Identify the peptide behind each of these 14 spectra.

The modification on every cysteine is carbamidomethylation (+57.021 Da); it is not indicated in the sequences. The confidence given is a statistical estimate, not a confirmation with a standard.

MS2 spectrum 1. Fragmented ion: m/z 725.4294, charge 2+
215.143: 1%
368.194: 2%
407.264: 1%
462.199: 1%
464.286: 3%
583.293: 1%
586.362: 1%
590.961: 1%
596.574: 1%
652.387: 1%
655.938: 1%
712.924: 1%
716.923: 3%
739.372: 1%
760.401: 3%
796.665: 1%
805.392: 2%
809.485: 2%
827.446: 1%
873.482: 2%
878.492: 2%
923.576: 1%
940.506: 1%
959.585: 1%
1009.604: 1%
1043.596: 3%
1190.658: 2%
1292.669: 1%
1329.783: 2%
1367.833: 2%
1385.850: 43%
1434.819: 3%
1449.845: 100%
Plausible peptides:
1. RTILEM[Oxidation]ILGFLK (0.90)
Identified fragments: 407.264 -> y_3; 464.286 -> y_4; 760.401 -> b_6; 809.485 -> b_7-CH4SO; 873.482 -> b_7; 1043.596 -> b_9; 1190.658 -> b_10; 1449.845 -> parent

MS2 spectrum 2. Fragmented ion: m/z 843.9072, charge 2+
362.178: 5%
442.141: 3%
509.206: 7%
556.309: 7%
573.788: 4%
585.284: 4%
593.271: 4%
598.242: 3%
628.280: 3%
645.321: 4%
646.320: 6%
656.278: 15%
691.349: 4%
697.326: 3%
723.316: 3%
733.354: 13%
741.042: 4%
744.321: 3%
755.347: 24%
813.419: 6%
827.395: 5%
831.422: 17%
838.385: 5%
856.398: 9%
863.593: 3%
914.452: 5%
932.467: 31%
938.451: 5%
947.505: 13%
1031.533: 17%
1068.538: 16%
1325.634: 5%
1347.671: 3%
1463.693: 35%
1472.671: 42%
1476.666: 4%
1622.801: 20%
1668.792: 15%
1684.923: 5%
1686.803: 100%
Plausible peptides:
1. TLM[Oxidation]M[Oxidation]FVTVSGNPTEK (0.99)
Identified fragments: 362.178 -> b_3; 509.206 -> b_4; 628.280 -> a_5; 645.321 -> y_6; 656.278 -> b_5; 691.349 -> b_6-CH4SO; 755.347 -> b_6; 813.419 -> y_8-H2O; 831.422 -> y_8; 838.385 -> b_7-H2O; 856.398 -> b_7; 914.452 -> y_9-H2O; 932.467 -> y_9; 1031.533 -> y_10; 1325.634 -> y_12; 1472.671 -> y_13; 1686.803 -> parent

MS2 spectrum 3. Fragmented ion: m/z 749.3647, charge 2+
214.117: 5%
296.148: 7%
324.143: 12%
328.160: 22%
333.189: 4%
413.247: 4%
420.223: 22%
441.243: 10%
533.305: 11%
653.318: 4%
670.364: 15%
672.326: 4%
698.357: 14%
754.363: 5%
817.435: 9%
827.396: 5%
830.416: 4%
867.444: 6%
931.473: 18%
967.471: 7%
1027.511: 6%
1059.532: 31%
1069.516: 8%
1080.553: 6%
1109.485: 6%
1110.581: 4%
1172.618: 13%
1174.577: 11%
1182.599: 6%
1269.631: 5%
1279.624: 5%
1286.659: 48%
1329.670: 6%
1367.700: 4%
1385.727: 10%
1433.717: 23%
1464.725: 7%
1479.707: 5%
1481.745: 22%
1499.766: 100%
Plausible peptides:
1. HWFSIYQM[Oxidation]LEK (0.90)
Identified fragments: 296.148 -> a_2; 324.143 -> b_2; 653.318 -> b_5-H2O; 827.396 -> y_6; 1027.511 -> y_8; 1109.485 -> b_8; 1110.581 -> y_9-CH4SO; 1174.577 -> y_9

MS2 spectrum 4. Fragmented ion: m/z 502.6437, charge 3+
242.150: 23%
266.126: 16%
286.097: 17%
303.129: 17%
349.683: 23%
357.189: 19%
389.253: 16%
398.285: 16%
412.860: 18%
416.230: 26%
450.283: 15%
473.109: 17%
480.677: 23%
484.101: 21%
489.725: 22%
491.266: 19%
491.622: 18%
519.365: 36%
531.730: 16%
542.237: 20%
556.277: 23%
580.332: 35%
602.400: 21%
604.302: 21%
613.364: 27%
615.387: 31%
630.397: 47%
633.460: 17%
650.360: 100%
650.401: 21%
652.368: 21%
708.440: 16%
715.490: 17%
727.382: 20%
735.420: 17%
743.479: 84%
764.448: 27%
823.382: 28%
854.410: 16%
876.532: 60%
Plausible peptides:
1. KLFLQLIAEFKR (0.90)
Identified fragments: 389.253 -> b_3; 450.283 -> y_3; 602.400 -> a_5; 613.364 -> b_5-NH3; 630.397 -> b_5; 650.360 -> y_5; 715.490 -> a_6; 743.479 -> b_6; 876.532 -> y_7

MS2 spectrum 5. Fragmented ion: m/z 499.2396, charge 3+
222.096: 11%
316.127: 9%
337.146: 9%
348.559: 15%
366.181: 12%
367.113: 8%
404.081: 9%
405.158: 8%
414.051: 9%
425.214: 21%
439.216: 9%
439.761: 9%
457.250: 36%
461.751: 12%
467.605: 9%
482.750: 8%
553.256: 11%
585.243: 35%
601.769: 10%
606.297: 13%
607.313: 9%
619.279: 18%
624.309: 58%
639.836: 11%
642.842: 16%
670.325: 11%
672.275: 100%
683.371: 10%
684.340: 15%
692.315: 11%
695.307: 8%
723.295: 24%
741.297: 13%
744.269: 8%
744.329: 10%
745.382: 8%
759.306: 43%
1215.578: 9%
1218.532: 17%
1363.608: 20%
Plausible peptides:
1. IQHSSALSSCYSR (0.90)
Identified fragments: 425.214 -> y_3; 585.243 -> y_4; 606.297 -> b_6-H2O; 624.309 -> b_6; 672.275 -> y_5; 741.297 -> y_6-H2O; 759.306 -> y_6

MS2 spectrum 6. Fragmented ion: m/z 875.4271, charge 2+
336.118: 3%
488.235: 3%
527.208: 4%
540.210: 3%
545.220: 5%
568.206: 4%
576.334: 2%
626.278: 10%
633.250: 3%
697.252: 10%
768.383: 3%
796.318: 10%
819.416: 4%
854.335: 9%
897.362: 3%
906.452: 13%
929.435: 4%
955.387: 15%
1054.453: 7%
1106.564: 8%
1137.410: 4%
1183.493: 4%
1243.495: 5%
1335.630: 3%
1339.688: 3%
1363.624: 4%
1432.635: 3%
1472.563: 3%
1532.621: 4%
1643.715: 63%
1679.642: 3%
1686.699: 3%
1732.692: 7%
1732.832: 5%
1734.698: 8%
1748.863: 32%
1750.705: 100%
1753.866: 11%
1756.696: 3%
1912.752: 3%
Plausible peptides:
1. DVQDSVTVSNEVQTTK (0.90)
Identified fragments: 527.208 -> b_5-H2O; 545.220 -> b_5; 576.334 -> y_5; 626.278 -> b_6-H2O; 768.383 -> y_14++; 819.416 -> y_7; 906.452 -> y_8; 1106.564 -> y_10

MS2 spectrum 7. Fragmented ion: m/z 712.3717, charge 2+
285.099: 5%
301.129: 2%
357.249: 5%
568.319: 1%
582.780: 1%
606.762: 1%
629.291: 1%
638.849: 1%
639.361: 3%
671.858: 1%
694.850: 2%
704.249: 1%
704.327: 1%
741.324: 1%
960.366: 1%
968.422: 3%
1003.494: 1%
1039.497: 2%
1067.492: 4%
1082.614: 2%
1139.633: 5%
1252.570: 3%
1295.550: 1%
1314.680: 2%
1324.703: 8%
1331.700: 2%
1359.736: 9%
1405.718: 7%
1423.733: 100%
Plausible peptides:
1. M[Oxidation]HGGGPSVTAGVPLK (0.90)
Identified fragments: 285.099 -> b_2; 357.249 -> y_3; 582.780 -> b_13++; 638.849 -> y_14++; 968.422 -> b_11; 1003.494 -> b_12-CH4SO; 1039.497 -> a_12; 1067.492 -> b_12; 1082.614 -> y_12; 1139.633 -> y_13; 1423.733 -> parent

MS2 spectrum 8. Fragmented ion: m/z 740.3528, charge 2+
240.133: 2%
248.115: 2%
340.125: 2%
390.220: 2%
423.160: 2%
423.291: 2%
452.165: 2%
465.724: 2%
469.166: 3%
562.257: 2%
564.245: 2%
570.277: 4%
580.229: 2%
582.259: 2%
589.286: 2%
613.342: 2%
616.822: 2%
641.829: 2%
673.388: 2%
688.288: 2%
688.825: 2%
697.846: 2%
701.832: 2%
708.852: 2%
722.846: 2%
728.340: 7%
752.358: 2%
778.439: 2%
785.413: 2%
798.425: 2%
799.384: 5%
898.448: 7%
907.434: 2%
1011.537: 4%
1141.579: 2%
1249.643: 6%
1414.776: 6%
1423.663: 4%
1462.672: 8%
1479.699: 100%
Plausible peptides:
1. DDHTIVAHWETR (0.90)
Identified fragments: 340.125 -> a_3; 469.166 -> b_4; 564.245 -> b_5-H2O; 582.259 -> b_5; 616.822 -> y_10-NH3++; 728.340 -> y_5; 752.358 -> b_7; 799.384 -> y_6; 898.448 -> y_7; 1011.537 -> y_8; 1249.643 -> y_10; 1479.699 -> parent

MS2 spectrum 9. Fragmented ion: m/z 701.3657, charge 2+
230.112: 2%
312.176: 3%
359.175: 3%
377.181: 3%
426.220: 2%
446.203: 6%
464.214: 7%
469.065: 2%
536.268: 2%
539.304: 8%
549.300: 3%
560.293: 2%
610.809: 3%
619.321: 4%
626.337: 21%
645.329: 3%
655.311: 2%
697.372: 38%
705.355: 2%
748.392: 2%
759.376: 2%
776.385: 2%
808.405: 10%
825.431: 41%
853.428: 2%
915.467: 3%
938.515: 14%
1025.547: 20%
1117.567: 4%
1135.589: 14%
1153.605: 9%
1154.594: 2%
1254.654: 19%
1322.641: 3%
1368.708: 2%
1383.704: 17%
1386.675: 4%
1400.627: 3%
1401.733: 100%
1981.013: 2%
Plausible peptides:
1. FTQSLQASLNHR (0.99)
Identified fragments: 230.112 -> int TQ; 312.176 -> y_2; 359.175 -> b_3-H2O; 377.181 -> b_3; 426.220 -> y_3; 446.203 -> b_4-H2O; 464.214 -> b_4; 539.304 -> y_4; 619.321 -> y_11-NH3++; 626.337 -> y_5; 697.372 -> y_6; 705.355 -> b_6; 776.385 -> b_7; 808.405 -> y_7-NH3; 825.431 -> y_7; 938.515 -> y_8; 1025.547 -> y_9; 1135.589 -> y_10-H2O; 1153.605 -> y_10; 1254.654 -> y_11

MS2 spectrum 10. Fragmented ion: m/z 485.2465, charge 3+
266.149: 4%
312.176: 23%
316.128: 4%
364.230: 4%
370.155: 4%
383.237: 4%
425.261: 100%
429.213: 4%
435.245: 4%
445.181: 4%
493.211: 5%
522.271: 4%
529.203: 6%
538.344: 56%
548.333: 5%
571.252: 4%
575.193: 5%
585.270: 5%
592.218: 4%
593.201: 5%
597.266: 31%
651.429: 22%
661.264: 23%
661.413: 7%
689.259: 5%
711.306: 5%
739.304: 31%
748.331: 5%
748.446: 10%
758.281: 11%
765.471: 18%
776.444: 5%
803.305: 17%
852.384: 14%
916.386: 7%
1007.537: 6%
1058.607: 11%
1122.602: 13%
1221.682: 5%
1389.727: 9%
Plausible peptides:
1. DTPSSEGELLIHR (0.90)
Identified fragments: 312.176 -> y_2; 425.261 -> y_3; 538.344 -> y_4; 651.429 -> y_5; 803.305 -> b_8; 916.386 -> b_9

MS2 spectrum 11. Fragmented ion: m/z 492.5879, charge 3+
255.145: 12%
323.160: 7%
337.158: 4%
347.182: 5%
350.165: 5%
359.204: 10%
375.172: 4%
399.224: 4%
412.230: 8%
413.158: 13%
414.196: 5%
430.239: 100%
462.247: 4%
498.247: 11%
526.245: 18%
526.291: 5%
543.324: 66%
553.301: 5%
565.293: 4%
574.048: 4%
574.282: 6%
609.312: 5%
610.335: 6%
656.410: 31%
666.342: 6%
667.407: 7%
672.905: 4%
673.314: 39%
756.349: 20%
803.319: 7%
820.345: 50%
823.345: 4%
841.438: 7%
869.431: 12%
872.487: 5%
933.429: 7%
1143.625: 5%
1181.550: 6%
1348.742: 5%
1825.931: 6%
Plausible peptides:
1. M[Oxidation]QHLFM[Oxidation]ILASPR (0.99)
Identified fragments: 255.145 -> y_2-NH3; 337.158 -> b_5++; 359.204 -> y_3; 412.230 -> y_4-H2O; 413.158 -> b_3; 430.239 -> y_4; 462.247 -> b_4-CH4SO; 498.247 -> a_4; 526.245 -> b_4; 526.291 -> y_5-NH3; 543.324 -> y_5; 609.312 -> b_5-CH4SO; 656.410 -> y_6; 673.314 -> b_5; 756.349 -> b_6-CH4SO; 803.319 -> b_6-NH3; 820.345 -> b_6; 869.431 -> b_7-CH4SO; 933.429 -> b_7

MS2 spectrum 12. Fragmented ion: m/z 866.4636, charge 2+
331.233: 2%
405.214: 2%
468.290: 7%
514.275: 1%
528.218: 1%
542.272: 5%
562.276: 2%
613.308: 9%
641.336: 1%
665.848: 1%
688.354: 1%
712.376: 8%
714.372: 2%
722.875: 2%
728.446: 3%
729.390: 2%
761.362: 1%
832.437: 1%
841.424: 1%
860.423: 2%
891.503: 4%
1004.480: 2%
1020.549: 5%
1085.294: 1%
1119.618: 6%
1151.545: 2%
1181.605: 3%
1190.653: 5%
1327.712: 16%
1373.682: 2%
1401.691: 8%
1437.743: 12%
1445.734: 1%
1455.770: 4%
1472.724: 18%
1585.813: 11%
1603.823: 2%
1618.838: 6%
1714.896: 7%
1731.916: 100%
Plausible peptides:
1. LYQHAVEYFLHAIK (0.99)
Identified fragments: 331.233 -> y_3; 405.214 -> b_3; 468.290 -> y_4; 514.275 -> a_4; 542.272 -> b_4; 613.308 -> b_5; 712.376 -> b_6; 728.446 -> y_6; 841.424 -> b_7; 891.503 -> y_7; 1004.480 -> b_8; 1020.549 -> y_8; 1119.618 -> y_9; 1151.545 -> b_9; 1190.653 -> y_10; 1327.712 -> y_11; 1401.691 -> b_11; 1455.770 -> y_12; 1472.724 -> b_12; 1585.813 -> b_13; 1618.838 -> y_13; 1731.916 -> parent

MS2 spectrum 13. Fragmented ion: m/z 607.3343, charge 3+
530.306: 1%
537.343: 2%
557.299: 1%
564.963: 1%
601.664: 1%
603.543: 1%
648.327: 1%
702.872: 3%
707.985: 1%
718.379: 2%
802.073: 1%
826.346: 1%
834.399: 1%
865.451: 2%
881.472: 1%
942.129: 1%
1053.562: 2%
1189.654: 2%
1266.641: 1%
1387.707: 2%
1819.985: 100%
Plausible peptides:
1. RRPEVLGFFSTNLQR (0.90)
Identified fragments: 530.306 -> y_4; 601.664 -> parent-NH3+++; 702.872 -> b_12++; 718.379 -> y_6; 865.451 -> y_7; 1189.654 -> b_10; 1387.707 -> b_12-NH3; 1819.985 -> parent

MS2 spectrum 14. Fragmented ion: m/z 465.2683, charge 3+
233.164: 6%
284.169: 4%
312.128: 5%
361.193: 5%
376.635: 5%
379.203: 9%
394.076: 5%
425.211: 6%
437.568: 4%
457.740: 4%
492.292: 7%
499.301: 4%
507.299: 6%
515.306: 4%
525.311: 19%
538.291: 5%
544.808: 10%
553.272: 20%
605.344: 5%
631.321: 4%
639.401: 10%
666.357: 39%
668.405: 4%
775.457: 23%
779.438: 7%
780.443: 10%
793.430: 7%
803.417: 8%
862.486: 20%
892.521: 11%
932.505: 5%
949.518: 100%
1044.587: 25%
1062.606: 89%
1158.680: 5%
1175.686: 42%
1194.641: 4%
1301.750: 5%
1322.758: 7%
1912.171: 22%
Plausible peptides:
1. AFIISSHLQIHK (0.99)
Identified fragments: 284.169 -> y_2; 312.128 -> int SSH; 425.211 -> int ISSH; 492.292 -> int HLQI; 507.299 -> y_4-H2O; 525.311 -> y_4; 775.457 -> y_6; 862.486 -> y_7; 932.505 -> y_8-NH3; 949.518 -> y_8; 1044.587 -> y_9-H2O; 1062.606 -> y_9; 1158.680 -> y_10-NH3; 1175.686 -> y_10; 1322.758 -> y_11

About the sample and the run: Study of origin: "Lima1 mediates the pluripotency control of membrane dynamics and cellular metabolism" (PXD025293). The origin of the sample is Mus musculus. The digesting enzyme was trypsin. Measurements were performed with timsTOF Pro as the instrument. The peak lists were processed by MaxQuant, which moves fragments of known charge to their 1+ m/z.